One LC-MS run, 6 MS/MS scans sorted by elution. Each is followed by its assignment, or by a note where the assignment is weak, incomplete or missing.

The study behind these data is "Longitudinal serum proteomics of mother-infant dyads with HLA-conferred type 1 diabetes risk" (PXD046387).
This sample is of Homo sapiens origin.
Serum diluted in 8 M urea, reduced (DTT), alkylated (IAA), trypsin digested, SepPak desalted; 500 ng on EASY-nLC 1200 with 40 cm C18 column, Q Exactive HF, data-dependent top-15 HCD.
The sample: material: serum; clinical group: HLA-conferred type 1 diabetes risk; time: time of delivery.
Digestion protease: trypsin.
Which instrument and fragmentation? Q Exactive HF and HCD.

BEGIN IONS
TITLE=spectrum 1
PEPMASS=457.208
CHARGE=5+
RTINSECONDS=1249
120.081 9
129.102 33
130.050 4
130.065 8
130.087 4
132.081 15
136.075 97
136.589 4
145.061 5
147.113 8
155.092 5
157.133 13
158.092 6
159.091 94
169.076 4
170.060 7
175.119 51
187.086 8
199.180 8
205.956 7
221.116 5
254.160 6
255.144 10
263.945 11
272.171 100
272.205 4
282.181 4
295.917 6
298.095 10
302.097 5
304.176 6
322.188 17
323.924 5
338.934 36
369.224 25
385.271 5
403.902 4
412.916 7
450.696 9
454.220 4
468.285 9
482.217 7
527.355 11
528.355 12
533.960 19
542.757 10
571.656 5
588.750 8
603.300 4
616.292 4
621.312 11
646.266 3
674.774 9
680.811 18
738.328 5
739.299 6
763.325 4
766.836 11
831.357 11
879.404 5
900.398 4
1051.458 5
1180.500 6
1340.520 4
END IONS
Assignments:
175.119: y1
272.171: y2
136.589: y2^2
621.312: y4
322.188: b3
482.217: b4
542.757: b9^2
616.292: b10^2
680.811: b11^2
738.328: b12^2
766.836: b13^2
831.357: b14^2
158.092: y1-17
254.160: y2-18
255.144: y2-17
221.116: y3-17^2
603.300: y4-18
1180.500: y9-18
304.176: b3-18
157.133: a2
454.220: a4
298.095: internal HC[Carbamidomethyl]
302.097: internal EN[Deamidated]G
120.081: immonium F
136.075: immonium Y
159.091: immonium W
Peptide call: AIHC[Carbamidomethyl]PRPHDFEN[Deamidated]GEYWPR (confidence 0.98)
From protein: Complement factor B (CFB, P00751)
Observed mass: 2281.004 Da

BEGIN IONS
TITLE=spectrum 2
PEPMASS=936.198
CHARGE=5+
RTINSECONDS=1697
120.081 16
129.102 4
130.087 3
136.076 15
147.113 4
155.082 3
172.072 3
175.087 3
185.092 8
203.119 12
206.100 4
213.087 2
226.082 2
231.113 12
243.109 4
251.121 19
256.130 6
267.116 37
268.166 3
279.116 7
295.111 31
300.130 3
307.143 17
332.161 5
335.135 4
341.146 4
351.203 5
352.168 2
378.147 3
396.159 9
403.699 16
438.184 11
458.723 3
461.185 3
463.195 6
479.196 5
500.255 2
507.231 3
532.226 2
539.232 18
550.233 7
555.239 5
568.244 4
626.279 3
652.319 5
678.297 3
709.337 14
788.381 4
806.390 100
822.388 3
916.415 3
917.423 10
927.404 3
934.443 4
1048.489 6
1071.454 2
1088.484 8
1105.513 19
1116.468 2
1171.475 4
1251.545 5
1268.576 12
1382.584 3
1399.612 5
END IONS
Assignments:
147.113: y1
307.143: y2
438.184: y3
539.232: y4
652.319: y5
709.337: y6
806.390: y7
403.699: y7^2
934.443: y8
1048.489: y9
1105.513: y10
1268.576: y11
1399.612: y12
295.111: b2
396.159: b3
568.244: b5
129.102: y1-18
130.087: y1-17
788.381: y7-18
917.423: y8-17
458.723: y8-18^2
1088.484: y10-17
1251.545: y11-17
626.279: y11-17^2
1382.584: y12-17
231.113: b2-64
332.161: b3-64
378.147: b3-18
479.196: b4-18
550.233: b5-18
267.116: a2
155.082: internal PG
172.072: internal GN
185.092: internal PD-28
213.087: internal PD
243.109: internal NQ
251.121: internal FM-28
268.166: internal PGL
279.116: internal FM
300.130: internal GNQ
335.135: internal YGN
341.146: internal PDQ
463.195: internal YGNQ
500.255: internal PGLTM
555.239: internal PDQVD
120.081: immonium F
136.076: immonium Y
Peptide call: M[Oxidation]FTTAPDQVDKEDEDFQESNKMHSMN[Deamidated]GFMYGNQPGLTMC[Carbamidomethyl]K selected as M+1 (confidence 0.45); alternatively M[Oxidation]FTTAPDQVDKEDEDFQESNKMHSMNGFMYGNQPGLTMC[Carbamidomethyl]K selected as M+2 (confidence 0.30); alternatively M[Oxidation]FTTAPDQVDKEDEDFQESN[Deamidated]KMHSMNGFMYGNQPGLTMC[Carbamidomethyl]K selected as M+1 (confidence 0.10); alternatively none of these (confidence 0.15)
The extra dalton could be deamidation or an isotope peak.
From protein: Ceruloplasmin (CP, P00450)
Observed mass: 4675.954 Da (M+1 peak)

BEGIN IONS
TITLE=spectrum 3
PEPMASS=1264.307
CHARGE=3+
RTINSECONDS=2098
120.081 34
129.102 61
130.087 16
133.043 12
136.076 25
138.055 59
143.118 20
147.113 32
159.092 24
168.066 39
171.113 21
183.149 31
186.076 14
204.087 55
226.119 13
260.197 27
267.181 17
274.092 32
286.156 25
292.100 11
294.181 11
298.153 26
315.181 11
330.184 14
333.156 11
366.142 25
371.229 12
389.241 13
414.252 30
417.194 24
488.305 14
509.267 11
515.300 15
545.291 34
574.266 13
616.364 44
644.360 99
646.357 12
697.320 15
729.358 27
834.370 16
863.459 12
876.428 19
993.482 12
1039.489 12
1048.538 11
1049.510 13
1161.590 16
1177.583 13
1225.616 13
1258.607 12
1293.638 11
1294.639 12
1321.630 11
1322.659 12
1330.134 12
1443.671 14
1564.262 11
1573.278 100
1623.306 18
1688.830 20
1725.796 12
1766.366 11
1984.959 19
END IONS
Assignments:
147.113: y1
260.197: y2
389.241: y3
488.305: y4
1984.959: y16
1049.510: y17^2
1293.638: y21^2
1573.278: y26^2
315.181: b2
414.252: b3
545.291: b4
644.360: b5
129.102: y1-18
130.087: y1-17
371.229: y3-18
1564.262: y26-18^2
298.153: b2-17
1322.659: b11-18
616.364: a5
330.184: internal VMV
417.194: internal WVM
697.320: internal PMMSLH
120.081: immonium F
133.043: immonium C(cam)
136.076: immonium Y
159.092: immonium W
Peptide call: KWVMVPMMSLHHLTIPYFRDEELSC[Carbamidomethyl]TVVELK selected as M+2 (confidence 0.90)
From protein: Alpha-1-antichymotrypsin (SERPINA3, P01011)
Observed mass: 3789.899 Da (M+2 peak)

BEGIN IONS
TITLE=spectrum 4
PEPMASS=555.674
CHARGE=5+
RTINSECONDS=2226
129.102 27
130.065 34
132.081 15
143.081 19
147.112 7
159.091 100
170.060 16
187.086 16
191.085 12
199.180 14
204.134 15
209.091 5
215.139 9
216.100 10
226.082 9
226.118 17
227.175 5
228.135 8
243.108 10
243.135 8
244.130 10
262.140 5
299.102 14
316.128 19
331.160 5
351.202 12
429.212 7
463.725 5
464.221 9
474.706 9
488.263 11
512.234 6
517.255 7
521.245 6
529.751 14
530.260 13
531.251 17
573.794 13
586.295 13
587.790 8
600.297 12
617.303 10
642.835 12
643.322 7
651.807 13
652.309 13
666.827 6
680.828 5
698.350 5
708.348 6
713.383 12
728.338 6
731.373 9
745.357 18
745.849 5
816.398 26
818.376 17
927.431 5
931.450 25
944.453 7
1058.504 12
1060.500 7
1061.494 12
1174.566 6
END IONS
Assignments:
147.112: y1
262.140: y2
731.373: y6
1060.500: y9
651.807: y11^2
708.348: y12^2
818.376: b8
931.450: b9
129.102: y1-18
244.130: y2-18
713.383: y6-18
191.085: a2
429.212: internal IWE
159.091: immonium W
652.309: y11^2 13C
Peptide call: SMGGKEDLIWELLNQAQ[Deamidated]EHFGKDK (confidence 0.45); alternatively SMGGKEDLIWELLN[Deamidated]QAQEHFGKDK (confidence 0.30); alternatively SMGGKEDLIWELLNQ[Deamidated]AQEHFGKDK (confidence 0.15); alternatively none of these (confidence 0.10)
The doubt is over which residue is modified.
From protein: Serotransferrin (TF, P02787)
Observed mass: 2773.334 Da

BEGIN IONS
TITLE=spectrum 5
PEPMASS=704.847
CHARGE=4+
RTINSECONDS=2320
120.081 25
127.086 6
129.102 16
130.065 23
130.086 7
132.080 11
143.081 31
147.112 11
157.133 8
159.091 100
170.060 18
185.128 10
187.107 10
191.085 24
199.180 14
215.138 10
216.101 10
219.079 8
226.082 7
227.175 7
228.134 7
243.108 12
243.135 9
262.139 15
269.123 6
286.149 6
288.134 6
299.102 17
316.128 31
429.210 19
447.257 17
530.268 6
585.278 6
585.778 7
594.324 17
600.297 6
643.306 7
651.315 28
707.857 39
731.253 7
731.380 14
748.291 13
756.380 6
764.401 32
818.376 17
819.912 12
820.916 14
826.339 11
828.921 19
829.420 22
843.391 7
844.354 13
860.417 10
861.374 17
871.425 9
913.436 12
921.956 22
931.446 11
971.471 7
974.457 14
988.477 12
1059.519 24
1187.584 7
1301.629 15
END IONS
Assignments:
147.112: y1
262.139: y2
447.257: y4
594.324: y5
731.380: y6
860.417: y7
988.477: y8
1059.519: y9
530.268: y9^2
1187.584: y10
1301.629: y11
651.315: y11^2
707.857: y12^2
764.401: y13^2
828.921: y14^2
921.956: y15^2
748.291: b7
861.374: b8
974.457: b9
129.102: y1-18
130.086: y1-17
187.107: y3-17^2
843.391: y7-17
585.778: y10-17^2
819.912: y14-18^2
913.436: y15-17^2
844.354: b8-17
199.180: internal LI-28
215.138: internal EL-28
227.175: internal LI
228.134: internal LN
243.108: internal NQ
243.135: internal EL
288.134: internal WE-28
316.128: internal WE
429.210: internal IWE
120.081: immonium F
159.091: immonium W
829.420: y14^2 13C
Peptide call: [Carbamyl]-SMGGKEDLIWELLNQAQEHFGKDK (confidence 0.80); alternatively SMGGK[Carbamyl]EDLIWELLNQAQEHFGKDK (confidence 0.05); alternatively none of these (confidence 0.15)
The doubt is over which residue is modified.
From protein: Serotransferrin (TF, P02787)
Observed mass: 2815.359 Da

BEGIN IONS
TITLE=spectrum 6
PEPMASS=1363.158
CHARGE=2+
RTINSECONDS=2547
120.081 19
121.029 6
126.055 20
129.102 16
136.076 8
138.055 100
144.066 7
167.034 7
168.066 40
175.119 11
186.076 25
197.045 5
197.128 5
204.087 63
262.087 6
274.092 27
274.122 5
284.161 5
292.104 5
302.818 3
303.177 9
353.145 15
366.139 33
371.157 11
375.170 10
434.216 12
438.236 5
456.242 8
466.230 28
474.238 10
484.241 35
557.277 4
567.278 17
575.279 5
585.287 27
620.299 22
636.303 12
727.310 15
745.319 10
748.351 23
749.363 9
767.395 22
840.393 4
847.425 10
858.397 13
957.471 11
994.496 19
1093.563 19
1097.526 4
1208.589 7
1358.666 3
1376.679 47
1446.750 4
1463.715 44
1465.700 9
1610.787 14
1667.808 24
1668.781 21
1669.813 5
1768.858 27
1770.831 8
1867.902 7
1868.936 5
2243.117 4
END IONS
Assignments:
175.119: y1
303.177: y2
434.216: y3
620.299: y4
748.351: y5
847.425: y6
994.496: y7
1093.563: y8
1208.589: y9
1376.679: y11
1463.715: y12
1610.787: y13
1667.808: y14
1768.858: y15
1867.902: y16
371.157: b4
484.241: b5
585.287: b6
745.319: b7
858.397: b8
957.471: b9
1358.666: y11-18
353.145: b4-18
466.230: b5-18
567.278: b6-18
727.310: b7-18
840.393: b8-18
1097.526: b11-18
262.087: internal TC[Carbamidomethyl]
274.122: internal C[Carbamidomethyl]L
375.170: internal ITC[Carbamidomethyl]
474.238: internal TC[Carbamidomethyl]LV
120.081: immonium F
Peptide call: [Glu->pyro-Glu]-ESATITC[Carbamidomethyl]LVTGFSPADVFVQWMQR (confidence 0.75); alternatively none of these (confidence 0.25)
Observed mass: 2724.301 Da